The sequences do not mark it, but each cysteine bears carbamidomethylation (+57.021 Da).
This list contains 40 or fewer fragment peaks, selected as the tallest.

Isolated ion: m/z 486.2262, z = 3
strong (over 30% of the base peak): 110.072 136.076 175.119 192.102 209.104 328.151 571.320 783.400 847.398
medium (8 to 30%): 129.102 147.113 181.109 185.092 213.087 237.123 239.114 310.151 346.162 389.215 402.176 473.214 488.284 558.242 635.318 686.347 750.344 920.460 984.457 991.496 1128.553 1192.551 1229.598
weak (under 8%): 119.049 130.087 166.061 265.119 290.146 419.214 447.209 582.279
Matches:
1. YTHAHPDM[Oxidation]VVDR (prob. 99%)
Mods: oxidation on M8 | Elemental formula: C62H93N19O20S | Theoretical neutral mass: 1455.6565 Da | Precursor error: +0.2 ppm | Intensity explained: 82% | Bonds covered: 10 of 11 | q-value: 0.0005 | Stretches of unproven order: Y1-T2
Labelled peaks:
* 110.072 = imm(H)
* 136.076 = imm(Y)
* 175.119 = y1
* 181.109 = int HA-CO
* 185.092 = int PD-CO
* 209.104 = int HA
* 213.087 = int PD
* 237.123 = a2
* 239.114 = int TH
* 265.119 = b2
* 290.146 = y2
* 310.151 = int THA
* 346.162 = int HAH
* 389.215 = y3
* 402.176 = b3
* 447.209 = int THAH
* 473.214 = b4
* 488.284 = y4
* 571.320 = y5-CH4SO
* 635.318 = y5
* 686.347 = y6-CH4SO
* 750.344 = y6
* 783.400 = y7-CH4SO
* 847.398 = y7
* 920.460 = y8-CH4SO
* 984.457 = y8
* 991.496 = y9-CH4SO
* 1128.553 = y10-CH4SO
* 1192.551 = y10
* 1229.598 = y11-CH4SO

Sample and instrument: Species listed for the study: Spodoptera frugiperda and Trichoplusia ni. Sample details: strain: Sf21; material: cells; extract: tryptic peptides, high pH reversed-phase prefractionated; method: MaxQuant Andromeda peak list, HCD FTMS. Proteins were digested with trypsin. The peak lists were processed by MaxQuant, which moves fragments of known charge to their 1+ m/z.